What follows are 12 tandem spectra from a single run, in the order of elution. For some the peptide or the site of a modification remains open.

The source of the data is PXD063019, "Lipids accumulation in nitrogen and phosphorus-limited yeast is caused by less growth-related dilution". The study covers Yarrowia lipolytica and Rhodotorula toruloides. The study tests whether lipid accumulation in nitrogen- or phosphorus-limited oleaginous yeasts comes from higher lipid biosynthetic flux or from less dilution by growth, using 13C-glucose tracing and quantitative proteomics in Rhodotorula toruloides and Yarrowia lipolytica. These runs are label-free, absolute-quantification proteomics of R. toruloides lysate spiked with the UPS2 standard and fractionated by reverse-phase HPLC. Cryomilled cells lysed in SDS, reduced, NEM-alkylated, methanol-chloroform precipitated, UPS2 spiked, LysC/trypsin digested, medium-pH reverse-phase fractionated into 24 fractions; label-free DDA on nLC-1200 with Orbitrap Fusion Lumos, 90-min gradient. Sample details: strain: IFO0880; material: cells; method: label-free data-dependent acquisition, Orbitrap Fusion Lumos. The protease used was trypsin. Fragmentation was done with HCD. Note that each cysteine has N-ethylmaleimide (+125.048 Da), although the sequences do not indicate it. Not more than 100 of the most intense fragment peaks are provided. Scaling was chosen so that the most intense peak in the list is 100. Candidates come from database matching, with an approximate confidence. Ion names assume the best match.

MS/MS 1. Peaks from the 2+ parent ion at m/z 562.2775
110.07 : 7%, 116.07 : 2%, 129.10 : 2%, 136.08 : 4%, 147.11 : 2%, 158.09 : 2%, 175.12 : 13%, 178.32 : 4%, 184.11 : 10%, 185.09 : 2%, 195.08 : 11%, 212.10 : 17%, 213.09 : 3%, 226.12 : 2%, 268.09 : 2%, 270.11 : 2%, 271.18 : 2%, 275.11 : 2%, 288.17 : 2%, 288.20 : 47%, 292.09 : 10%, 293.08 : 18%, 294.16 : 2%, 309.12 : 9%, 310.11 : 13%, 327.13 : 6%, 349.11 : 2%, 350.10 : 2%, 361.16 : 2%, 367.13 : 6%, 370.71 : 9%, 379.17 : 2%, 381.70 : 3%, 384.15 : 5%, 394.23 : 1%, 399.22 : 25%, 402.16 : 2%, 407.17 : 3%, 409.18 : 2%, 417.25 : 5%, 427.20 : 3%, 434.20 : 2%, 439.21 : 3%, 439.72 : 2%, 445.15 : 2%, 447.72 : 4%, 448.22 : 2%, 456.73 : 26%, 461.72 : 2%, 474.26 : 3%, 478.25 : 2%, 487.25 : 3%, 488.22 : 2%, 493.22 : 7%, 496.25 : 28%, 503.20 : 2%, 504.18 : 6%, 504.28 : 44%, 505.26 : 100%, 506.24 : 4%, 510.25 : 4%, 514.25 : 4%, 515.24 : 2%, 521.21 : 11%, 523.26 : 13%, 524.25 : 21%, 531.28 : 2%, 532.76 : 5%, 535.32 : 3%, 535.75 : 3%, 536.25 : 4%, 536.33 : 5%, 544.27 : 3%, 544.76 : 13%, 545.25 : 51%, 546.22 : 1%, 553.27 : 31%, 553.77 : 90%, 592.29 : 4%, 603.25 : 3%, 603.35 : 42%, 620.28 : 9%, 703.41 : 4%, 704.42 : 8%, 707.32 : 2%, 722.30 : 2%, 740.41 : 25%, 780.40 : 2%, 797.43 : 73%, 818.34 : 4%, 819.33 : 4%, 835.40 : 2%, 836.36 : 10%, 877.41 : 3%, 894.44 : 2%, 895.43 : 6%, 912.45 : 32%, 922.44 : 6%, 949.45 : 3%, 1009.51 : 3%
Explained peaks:
- y9(2+), 505.26
- precursor-NH3(2+), 553.77
- y7, 797.43
- y2, 288.20
- y4, 504.28
- y5, 603.35
- y8, 912.45
- precursor-H2O(2+), 553.27
- y9-H2O(2+), 496.25
- y8(2+), 456.73
- y6, 740.41
- y7(2+), 399.22
- b2, 212.10
- y1, 175.12
- b3-NH3, 310.11
- b2-NH3, 195.08
- b5, 521.21
- a2, 184.11
- b8, 836.36
- y6(2+), 370.71
- b6, 620.28
- b3-H2O, 309.12
- a5, 493.22
- immonium H, 110.07
- b5-NH3, 504.18
- b4-NH3, 367.13
- b3, 327.13
- y8-NH3, 895.43
- b4, 384.15
- y3, 417.25
- int. PDGHV, 506.24
- a6, 592.29
- b8-H2O, 818.34
- y8-H2O(2+), 447.72
- b8-NH3, 819.33
- y4-NH3, 487.25
- int. PDGH, 407.17
- y9, 1009.51
- int. PD, 213.09
- b6-NH3, 603.25
- b9, 949.45
- y8-H2O, 894.44
- y2-NH3, 271.18
- int. PDG, 270.11
- y7-NH3, 780.40
- int. GHV, 294.16
- y1-NH3, 158.09
- int. PD-CO, 185.09
- y8-NH3(2+), 448.22
- b7, 707.32
- int. DGHV, 409.18
- b5-H2O, 503.20
Call: NPDGHVSELR
Chance of being right: 99%

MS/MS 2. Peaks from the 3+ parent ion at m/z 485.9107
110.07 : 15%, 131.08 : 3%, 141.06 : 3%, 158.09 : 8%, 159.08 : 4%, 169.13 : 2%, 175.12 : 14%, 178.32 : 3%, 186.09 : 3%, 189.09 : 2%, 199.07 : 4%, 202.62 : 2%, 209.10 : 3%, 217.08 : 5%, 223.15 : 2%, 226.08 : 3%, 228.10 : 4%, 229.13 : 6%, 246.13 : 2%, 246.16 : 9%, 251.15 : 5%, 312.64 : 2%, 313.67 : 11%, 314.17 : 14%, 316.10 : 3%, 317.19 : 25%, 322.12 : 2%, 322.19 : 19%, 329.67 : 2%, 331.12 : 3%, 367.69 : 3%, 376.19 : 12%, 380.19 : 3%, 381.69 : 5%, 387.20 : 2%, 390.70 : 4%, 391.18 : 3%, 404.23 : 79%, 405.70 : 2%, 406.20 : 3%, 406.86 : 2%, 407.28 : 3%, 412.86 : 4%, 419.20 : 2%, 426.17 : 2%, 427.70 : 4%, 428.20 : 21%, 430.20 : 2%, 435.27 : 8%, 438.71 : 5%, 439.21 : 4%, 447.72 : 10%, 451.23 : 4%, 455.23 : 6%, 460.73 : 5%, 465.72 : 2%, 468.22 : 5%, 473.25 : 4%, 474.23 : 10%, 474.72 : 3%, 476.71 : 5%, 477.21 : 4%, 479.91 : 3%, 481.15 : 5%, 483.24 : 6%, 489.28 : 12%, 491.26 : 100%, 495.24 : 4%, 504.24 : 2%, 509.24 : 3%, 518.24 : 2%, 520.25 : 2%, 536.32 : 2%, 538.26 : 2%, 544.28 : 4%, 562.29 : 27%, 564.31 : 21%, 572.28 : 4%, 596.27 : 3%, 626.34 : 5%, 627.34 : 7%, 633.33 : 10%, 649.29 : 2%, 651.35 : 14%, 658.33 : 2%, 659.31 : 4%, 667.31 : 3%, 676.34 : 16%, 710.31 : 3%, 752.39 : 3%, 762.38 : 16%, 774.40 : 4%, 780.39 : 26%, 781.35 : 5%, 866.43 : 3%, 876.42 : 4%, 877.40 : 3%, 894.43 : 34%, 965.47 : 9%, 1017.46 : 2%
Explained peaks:
- y5, 491.26
- y4, 404.23
- b8, 894.43
- y6, 562.29
- b7, 780.39
- y3, 317.19
- b5, 564.31
- b3, 322.19
- y7, 676.34
- b7-H2O, 762.38
- immonium H, 110.07
- b6, 651.35
- y1, 175.12
- b6-H2O, 633.33
- y5-NH3, 474.23
- b8(2+), 447.72
- y2, 246.16
- b9, 965.47
- b4, 435.27
- y1-NH3, 158.09
- y2-NH3, 229.13
- b9(2+), 483.24
- b8-H2O(2+), 438.71
- int. HL, 251.15
- int. ES, 217.08
- b7-H2O(2+), 381.69
- int. AS, 159.08
- y7-NH3, 659.31
- b8-NH3(2+), 439.21
- int. ES-H2O, 199.07
- y5-H2O, 473.25
- int. AHLE, 451.23
- y6-H2O, 544.28
- b7(2+), 390.70
- b8-H2O, 876.42
- a8, 866.43
- a4, 407.28
- int. NA, 186.09
- int. HLE, 380.19
- b9-NH3(2+), 474.72
- int. AH, 209.10
- b8-NH3, 877.40
- int. AS-CO, 131.08
- a7, 752.39
- int. SEN, 331.12
- int. AS-H2O, 141.06
- precursor-H2O(3+), 479.91
- int. ES-CO, 189.09
- y4(2+), 202.62
- y7-H2O(2+), 329.67
- y7-H2O, 658.33
- b10-NH3(2+), 518.24
- y5(2+), 246.13
- y4-NH3, 387.20
- int. HL-CO, 223.15
- a5, 536.32
Call: LAHLESENASSAAR
Chance of being right: 99%

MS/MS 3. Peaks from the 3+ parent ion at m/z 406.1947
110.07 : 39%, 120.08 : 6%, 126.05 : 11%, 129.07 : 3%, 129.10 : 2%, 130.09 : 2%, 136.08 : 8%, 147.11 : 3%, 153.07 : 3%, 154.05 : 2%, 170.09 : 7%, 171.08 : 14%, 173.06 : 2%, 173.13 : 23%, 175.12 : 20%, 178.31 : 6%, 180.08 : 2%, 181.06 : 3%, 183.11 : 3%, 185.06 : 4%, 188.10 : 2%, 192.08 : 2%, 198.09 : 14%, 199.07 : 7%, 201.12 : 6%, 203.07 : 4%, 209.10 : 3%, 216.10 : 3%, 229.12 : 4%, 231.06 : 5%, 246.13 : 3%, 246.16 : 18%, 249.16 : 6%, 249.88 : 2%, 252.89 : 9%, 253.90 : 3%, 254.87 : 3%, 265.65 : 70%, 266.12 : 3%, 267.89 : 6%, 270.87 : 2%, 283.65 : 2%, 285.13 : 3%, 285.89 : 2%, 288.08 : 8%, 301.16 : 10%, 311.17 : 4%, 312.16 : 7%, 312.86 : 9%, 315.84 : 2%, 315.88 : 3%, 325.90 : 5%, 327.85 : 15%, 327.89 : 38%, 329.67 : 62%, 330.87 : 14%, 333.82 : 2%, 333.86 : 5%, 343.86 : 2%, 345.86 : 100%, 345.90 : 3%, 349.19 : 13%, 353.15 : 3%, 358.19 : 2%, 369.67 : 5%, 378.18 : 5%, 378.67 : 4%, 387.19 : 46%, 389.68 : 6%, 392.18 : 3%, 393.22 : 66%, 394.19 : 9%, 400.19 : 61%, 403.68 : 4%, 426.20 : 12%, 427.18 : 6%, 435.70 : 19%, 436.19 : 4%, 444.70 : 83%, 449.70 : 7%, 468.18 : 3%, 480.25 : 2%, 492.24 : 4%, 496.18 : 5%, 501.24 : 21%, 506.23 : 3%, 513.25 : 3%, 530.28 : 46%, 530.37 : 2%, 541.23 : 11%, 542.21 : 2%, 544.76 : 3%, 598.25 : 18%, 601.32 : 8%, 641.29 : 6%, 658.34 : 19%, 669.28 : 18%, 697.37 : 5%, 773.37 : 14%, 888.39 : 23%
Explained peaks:
- y8(2+), 444.70
- y4(2+), 265.65
- y3, 393.22
- y6(2+), 329.67
- precursor-H2O(3+), 400.19
- y7(2+), 387.19
- y4, 530.28
- immonium H, 110.07
- y8, 888.39
- int. SL-CO, 173.13
- y9(2+), 501.24
- y1, 175.12
- y6, 658.34
- y8-H2O(2+), 435.70
- y2, 246.16
- b6-H2O, 598.25
- b7-H2O, 669.28
- y7, 773.37
- b2-H2O, 198.09
- b4-H2O, 426.20
- b5-H2O, 541.23
- y5(2+), 301.16
- y5, 601.32
- int. DDG, 288.08
- b3-NH3, 312.16
- b2-NH3, 199.07
- b4-NH3, 427.18
- int. SL, 201.12
- immonium F, 120.08
- int. DD, 231.06
- y7-H2O(2+), 378.18
- y8-NH3(2+), 436.19
- b3-H2O, 311.17
- b8-H2O(2+), 403.68
- y9-H2O(2+), 492.24
- y7-NH3(2+), 378.67
- int. LD, 229.12
- int. DD-CO, 203.07
- y10(2+), 544.76
- int. AH, 209.10
- b2, 216.10
- int. SL-H2O, 183.11
- int. GA, 129.07
- int. HF, 285.13
- int. GAH, 266.12
- y4-NH3, 513.25
- b5-NH3, 542.21
- a2, 188.10
- int. DG, 173.06
Call: QSLDDGAHFAR
Chance of being right: 99%

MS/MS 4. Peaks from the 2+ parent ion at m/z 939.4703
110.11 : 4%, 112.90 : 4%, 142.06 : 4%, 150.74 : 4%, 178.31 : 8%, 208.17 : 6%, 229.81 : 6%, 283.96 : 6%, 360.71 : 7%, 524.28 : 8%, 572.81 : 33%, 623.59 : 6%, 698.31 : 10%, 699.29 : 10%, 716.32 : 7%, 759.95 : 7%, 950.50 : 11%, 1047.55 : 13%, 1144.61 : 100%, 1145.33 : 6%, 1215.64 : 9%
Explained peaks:
- y12, 1144.61
- y12(2+), 572.81
- y11, 1047.55
- y10, 950.50
- y13, 1215.64
- y11(2+), 524.28
- b8-H2O, 716.32
Call: ANTSSTTAPPPPAPAPSASR
Chance of being right: 60%

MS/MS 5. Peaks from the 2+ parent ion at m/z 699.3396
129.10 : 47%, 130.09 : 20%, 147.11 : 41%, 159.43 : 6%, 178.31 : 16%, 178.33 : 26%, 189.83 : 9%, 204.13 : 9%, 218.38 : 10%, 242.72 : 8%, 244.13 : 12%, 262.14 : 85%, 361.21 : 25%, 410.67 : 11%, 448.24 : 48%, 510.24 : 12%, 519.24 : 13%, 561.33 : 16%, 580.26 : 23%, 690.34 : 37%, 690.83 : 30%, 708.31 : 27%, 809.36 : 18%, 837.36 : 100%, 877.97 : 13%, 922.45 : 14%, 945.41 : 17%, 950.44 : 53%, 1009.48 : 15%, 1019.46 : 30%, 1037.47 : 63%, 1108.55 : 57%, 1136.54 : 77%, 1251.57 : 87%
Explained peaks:
- b6, 837.36
- b10, 1251.57
- y2, 262.14
- b9, 1136.54
- b8, 1037.47
- a9, 1108.55
- b7, 950.44
- y4, 448.24
- y1-H2O, 129.10
- y1, 147.11
- precursor-H2O(2+), 690.34
- b8-H2O, 1019.46
- precursor-NH3(2+), 690.83
- b5, 708.31
- y3, 361.21
- b4, 580.26
- y1-NH3, 130.09
- a6, 809.36
- y5, 561.33
- a8, 1009.48
- b8(2+), 519.24
- y2-H2O, 244.13
- b8-H2O(2+), 510.24
- b6-NH3(2+), 410.67
Call: RMYEQEISVDK
Chance of being right: 99%

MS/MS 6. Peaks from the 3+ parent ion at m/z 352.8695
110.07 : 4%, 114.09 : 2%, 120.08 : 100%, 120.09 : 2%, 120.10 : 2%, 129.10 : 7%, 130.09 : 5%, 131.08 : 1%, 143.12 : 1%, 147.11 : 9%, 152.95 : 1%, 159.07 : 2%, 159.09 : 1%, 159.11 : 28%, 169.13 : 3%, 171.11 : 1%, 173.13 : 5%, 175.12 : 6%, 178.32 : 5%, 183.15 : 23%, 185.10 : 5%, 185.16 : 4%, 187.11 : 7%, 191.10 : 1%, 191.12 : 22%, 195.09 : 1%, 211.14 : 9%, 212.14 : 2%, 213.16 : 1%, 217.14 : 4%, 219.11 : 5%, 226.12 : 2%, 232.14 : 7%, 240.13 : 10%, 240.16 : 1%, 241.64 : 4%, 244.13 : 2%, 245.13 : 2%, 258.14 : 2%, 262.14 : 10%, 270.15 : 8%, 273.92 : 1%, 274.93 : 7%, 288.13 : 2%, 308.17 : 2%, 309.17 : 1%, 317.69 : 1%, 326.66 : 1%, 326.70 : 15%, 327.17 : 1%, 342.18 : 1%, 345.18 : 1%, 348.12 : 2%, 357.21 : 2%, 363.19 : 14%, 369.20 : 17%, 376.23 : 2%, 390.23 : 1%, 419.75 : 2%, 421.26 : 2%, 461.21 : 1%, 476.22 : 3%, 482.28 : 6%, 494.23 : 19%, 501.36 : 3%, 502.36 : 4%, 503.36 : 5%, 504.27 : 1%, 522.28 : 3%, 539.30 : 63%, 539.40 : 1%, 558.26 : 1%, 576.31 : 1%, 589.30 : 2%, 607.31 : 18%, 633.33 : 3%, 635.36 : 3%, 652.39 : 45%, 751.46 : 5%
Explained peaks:
- immonium F, 120.08
- y5, 539.30
- y6, 652.39
- int. SV-CO, 159.11
- a2, 191.12
- y3, 369.20
- y6(2+), 326.70
- int. ASV-H2O, 240.13
- y5(2+), 270.15
- int. SV, 187.11
- y2, 232.14
- y1, 175.12
- y4, 482.28
- b2, 219.11
- y7, 751.46
- y3(2+), 185.10
- int. VI-CO, 185.16
- immonium H, 110.07
- y4(2+), 241.64
- y5-NH3, 522.28
- y6-NH3, 635.36
- int. AS, 159.07
- int. IGIH, 421.26
- int. GIH, 308.17
- y8(2+), 419.75
- y7(2+), 376.23
- b3-H2O, 288.13
- int. ASV, 258.14
- int. SVIG, 357.21
- int. IG-CO, 143.12
- int. HG, 195.09
- int. AS-CO, 131.08
- int. VI, 213.16
- int. IG, 171.11
Call: FASVIGIHGR
Chance of being right: 99%

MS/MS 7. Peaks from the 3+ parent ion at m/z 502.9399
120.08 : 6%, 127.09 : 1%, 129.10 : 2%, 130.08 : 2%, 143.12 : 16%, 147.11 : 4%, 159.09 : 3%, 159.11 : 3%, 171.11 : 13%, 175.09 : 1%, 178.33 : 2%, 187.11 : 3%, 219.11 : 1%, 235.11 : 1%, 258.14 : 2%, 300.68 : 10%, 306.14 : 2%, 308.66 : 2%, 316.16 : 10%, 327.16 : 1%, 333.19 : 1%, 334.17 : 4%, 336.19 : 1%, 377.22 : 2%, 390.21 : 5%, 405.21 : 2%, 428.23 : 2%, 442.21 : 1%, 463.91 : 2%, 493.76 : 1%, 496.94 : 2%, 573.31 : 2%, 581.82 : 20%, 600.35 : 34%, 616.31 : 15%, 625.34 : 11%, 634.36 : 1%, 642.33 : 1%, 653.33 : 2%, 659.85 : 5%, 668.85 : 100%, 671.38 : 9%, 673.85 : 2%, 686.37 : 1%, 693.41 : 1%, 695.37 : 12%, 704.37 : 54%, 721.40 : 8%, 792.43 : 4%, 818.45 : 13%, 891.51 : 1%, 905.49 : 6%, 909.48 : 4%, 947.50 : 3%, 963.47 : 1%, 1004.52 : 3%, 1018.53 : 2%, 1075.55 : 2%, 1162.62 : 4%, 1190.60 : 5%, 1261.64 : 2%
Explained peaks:
- y12(2+), 668.85
- y13(2+), 704.37
- y10(2+), 581.82
- a2, 143.12
- y5, 616.31
- b2, 171.11
- y13-H2O(2+), 695.37
- y11(2+), 625.34
- y2-NH3, 316.16
- y3, 390.21
- y12-H2O(2+), 659.85
- y1, 147.11
- y8, 909.48
- y10, 1162.62
- b8, 792.43
- immonium W, 159.09
- precursor-H2O(3+), 496.94
- y1-H2O, 129.10
- y5(2+), 308.66
- y1-NH3, 130.08
- b3, 258.14
- y10-NH3(2+), 573.31
- y2, 333.19
- b9, 891.51
- b4-H2O, 327.16
Call: VASSPRPPVPEGWK
Chance of being right: 99%

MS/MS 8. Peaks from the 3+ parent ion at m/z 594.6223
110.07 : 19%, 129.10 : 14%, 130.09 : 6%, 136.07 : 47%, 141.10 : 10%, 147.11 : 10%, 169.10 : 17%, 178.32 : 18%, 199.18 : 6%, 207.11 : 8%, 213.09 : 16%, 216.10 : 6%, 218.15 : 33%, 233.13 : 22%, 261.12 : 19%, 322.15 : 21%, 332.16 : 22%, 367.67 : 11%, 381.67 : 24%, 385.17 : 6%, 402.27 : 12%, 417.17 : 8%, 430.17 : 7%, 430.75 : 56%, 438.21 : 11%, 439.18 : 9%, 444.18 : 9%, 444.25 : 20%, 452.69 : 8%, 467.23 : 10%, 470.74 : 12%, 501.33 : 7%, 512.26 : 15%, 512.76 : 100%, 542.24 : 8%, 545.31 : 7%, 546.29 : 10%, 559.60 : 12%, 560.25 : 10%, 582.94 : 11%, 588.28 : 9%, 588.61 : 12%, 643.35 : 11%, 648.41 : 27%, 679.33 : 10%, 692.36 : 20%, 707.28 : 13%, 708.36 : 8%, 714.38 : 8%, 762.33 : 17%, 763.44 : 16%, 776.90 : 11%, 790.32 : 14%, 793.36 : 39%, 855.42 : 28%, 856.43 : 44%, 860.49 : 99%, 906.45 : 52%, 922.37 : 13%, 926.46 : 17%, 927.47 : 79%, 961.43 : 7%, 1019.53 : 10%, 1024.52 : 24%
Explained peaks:
- y8, 860.49
- y8(2+), 430.75
- immonium Y, 136.07
- y2, 218.15
- y6, 648.41
- immonium H, 110.07
- y7, 763.44
- b7-H2O, 790.32
- y1-H2O, 129.10
- b8, 922.37
- b6, 707.28
- precursor-H2O(3+), 588.61
- y4, 402.27
- y1, 147.11
- b5, 560.25
- b5-H2O, 542.24
- b8-H2O(2+), 452.69
- y5, 501.33
- y1-NH3, 130.09
Call: YSHTAM(ox)TNPDFVALAK
Chance of being right: 99%
Probable co-eluting peptide: NNHTGTHILNYCLR, charge 3, m/z 594.29; its peaks: b7 762.33, y5 793.36, y6 906.45, y7 1019.53

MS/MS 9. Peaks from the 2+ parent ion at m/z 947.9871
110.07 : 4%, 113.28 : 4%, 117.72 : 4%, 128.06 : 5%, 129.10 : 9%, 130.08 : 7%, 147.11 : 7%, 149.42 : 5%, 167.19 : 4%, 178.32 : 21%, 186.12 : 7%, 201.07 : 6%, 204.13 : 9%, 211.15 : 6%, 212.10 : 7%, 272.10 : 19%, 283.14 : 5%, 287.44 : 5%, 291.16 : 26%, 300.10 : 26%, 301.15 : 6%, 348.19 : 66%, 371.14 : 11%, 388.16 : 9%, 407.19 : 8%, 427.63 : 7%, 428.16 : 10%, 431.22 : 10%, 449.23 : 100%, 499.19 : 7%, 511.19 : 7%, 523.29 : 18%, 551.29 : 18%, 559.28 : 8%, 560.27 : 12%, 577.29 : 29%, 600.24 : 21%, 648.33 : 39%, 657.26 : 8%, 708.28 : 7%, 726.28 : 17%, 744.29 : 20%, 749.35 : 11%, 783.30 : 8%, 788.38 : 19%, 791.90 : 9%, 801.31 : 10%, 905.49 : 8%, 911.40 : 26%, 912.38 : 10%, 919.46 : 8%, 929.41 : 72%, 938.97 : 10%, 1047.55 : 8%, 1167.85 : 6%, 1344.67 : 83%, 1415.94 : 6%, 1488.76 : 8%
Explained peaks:
- y13, 1344.67
- b8-H2O, 788.38
- b5, 551.29
- a5, 523.29
- y6, 749.35
- precursor-H2O(2+), 938.97
- y15(2+), 791.90
- y1-H2O, 129.10
- b11, 1047.55
- b15, 1488.76
- b9, 905.49
- y8, 919.46
- y3, 407.19
- y1-NH3, 130.08
- y1, 147.11
- int. AQT, 301.15
- int. AQT-H2O, 283.14
- immonium H, 110.07
Call: LAQTHPSAVAAVNLDMEK
Chance of being right: 90%

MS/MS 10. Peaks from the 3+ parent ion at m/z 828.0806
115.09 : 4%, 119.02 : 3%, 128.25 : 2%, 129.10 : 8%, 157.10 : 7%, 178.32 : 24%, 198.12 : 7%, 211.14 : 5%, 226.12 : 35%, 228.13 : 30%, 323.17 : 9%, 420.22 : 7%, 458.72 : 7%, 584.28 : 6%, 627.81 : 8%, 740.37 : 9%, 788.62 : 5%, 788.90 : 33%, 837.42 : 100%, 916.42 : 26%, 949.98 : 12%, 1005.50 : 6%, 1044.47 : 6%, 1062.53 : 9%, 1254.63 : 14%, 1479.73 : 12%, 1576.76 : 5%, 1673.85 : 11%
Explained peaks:
- y14(2+), 837.42
- int. PQ, 226.12
- y13(2+), 788.90
- b3, 228.13
- y7, 916.42
- y10, 1254.63
- y12, 1479.73
- y16(2+), 949.98
- y14, 1673.85
- y12(2+), 740.37
- int. PQP, 323.17
- y18(2+), 1062.53
- y10(2+), 627.81
- a2, 129.10
- int. PQ-CO, 198.12
- y7(2+), 458.72
- int. PQPP, 420.22
- b2, 157.10
- y17-NH3(2+), 1005.50
- b6, 584.28
- y8, 1044.47
- y13, 1576.76
- int. PL, 211.14
Call: GVAMPQPQPPPQPLQPSHEQYR
Chance of being right: 90%

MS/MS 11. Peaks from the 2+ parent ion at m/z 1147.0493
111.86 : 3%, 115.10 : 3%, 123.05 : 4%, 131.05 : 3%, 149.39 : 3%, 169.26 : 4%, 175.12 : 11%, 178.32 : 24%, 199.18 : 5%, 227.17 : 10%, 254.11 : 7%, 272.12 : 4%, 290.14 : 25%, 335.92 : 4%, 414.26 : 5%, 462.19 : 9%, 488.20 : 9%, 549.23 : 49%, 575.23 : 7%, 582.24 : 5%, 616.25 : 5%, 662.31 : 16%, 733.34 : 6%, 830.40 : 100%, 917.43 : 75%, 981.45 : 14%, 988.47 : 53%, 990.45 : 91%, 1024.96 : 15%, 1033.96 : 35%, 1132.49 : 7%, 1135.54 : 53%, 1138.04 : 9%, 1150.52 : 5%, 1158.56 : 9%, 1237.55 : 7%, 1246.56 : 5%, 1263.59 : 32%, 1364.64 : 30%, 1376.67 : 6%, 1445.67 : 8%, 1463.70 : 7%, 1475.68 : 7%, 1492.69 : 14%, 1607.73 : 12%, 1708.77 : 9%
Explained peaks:
- y8, 830.40
- y19(2+), 990.45
- y9, 917.43
- y10, 988.47
- y11, 1135.54
- y5, 549.23
- y20(2+), 1033.96
- y12, 1263.59
- y13, 1364.64
- y2, 290.14
- y6, 662.31
- y20-H2O(2+), 1024.96
- y14, 1492.69
- y15, 1607.73
- y1, 175.12
- b2, 227.17
- y4, 462.19
- y16, 1708.77
- precursor-H2O(2+), 1138.04
- int. PSSTD, 488.20
- b11, 1158.56
- y14-NH3, 1475.68
- b14, 1463.70
- y7, 733.34
- b13, 1376.67
- a2, 199.18
- y12-NH3, 1246.56
Call: LLSPSSTDQTQFASPAISGDDR
Chance of being right: 99%

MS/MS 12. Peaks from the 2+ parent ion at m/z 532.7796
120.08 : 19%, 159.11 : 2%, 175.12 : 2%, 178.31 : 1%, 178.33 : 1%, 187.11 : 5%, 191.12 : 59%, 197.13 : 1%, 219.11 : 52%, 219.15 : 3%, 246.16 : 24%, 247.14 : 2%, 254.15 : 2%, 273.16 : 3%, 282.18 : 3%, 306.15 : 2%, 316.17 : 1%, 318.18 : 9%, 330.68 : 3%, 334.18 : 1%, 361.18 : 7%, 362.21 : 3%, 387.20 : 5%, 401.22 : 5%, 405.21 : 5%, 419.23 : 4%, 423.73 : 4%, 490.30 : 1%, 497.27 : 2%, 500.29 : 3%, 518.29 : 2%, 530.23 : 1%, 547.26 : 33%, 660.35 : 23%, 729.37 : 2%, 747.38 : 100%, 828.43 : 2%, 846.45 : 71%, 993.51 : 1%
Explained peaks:
- y6, 747.38
- y7, 846.45
- a2, 191.12
- b2, 219.11
- y4, 547.26
- y2, 246.16
- y5, 660.35
- immonium F, 120.08
- b3, 318.18
- y3, 361.18
- b4-H2O, 387.20
- int. VS, 187.11
- b4, 405.21
- y7(2+), 423.73
- int. FV-CO, 219.15
- b5-H2O, 500.29
- y5(2+), 330.68
- int. FV, 247.14
- y7-H2O, 828.43
- y6-H2O, 729.37
- y1, 175.12
- int. VS-CO, 159.11
- y8(2+), 497.27
- b5, 518.29
- int. FVS, 334.18
- a5, 490.30
- int. FVS-H2O, 316.17
- y8, 993.51
Call: AFVSLWDAR
Chance of being right: 99%